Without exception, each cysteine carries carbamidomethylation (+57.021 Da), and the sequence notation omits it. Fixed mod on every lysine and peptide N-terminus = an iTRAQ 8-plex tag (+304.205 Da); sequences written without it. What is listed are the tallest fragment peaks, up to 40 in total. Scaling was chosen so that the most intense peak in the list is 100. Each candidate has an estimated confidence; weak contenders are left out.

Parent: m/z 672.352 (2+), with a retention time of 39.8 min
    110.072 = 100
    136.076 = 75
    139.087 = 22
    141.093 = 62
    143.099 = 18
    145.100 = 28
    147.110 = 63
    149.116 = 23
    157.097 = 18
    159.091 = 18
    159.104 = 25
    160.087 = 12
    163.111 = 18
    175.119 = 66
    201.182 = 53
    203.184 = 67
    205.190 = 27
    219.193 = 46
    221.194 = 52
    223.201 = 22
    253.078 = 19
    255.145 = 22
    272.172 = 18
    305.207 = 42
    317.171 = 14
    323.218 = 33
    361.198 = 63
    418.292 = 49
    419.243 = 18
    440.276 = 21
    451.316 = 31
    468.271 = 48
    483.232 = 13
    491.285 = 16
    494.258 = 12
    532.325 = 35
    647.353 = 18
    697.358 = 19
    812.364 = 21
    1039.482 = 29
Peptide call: NYDDIFPR
P(correct): 99%
Molecular formula: C54[13C]7H90N15[15N]O18; Backbone bonds with an ion: 5 of 7; From protein: Xaa-Pro aminopeptidase 2 (C7M84_012074, A0A423UA16); Protein positions: 193-200; Observed mass: 1342.689 Da; Cleavage: one end was not made by the enzyme
Peak assignments:
    110.072 = 100 <unassigned>
    136.076 = 75 <immonium Y>
    139.087 = 22 <unassigned>
    141.093 = 62 <unassigned>
    143.099 = 18 <unassigned>
    145.100 = 28 <unassigned>
    147.110 = 63 <unassigned>
    149.116 = 23 <unassigned>
    157.097 = 18 <unassigned>
    159.091 = 18 <unassigned>
    159.104 = 25 <unassigned>
    160.087 = 12 <unassigned>
    163.111 = 18 <unassigned>
    175.119 = 66 <y1+>
    201.182 = 53 <unassigned>
    203.184 = 67 <unassigned>
    205.190 = 27 <unassigned>
    219.193 = 46 <unassigned>
    221.194 = 52 <unassigned>
    223.201 = 22 <unassigned>
    253.078 = 19 <unassigned>
    255.145 = 22 <y2-NH3+>
    272.172 = 18 <y2+>
    305.207 = 42 <unassigned>
    317.171 = 14 <unassigned>
    323.218 = 33 <unassigned>
    361.198 = 63 <unassigned>
    418.292 = 49 <unassigned>
    419.243 = 18 <y3+>
    440.276 = 21 <unassigned>
    451.316 = 31 <unassigned>
    468.271 = 48 <unassigned>
    483.232 = 13 <unassigned>
    491.285 = 16 <unassigned>
    494.258 = 12 <unassigned>
    532.325 = 35 <y4+>
    647.353 = 18 <y5+>
    697.358 = 19 <unassigned>
    812.364 = 21 <unassigned>
    1039.482 = 29 <unassigned>

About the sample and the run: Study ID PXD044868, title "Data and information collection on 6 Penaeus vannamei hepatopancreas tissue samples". Source organism: Penaeus vannamei. Sample conditions: material: hepatopancreas; treatment: white spot syndrome virus infection; time: 12 h post infection. Cleaved with trypsin. Measured on Q Exactive HF.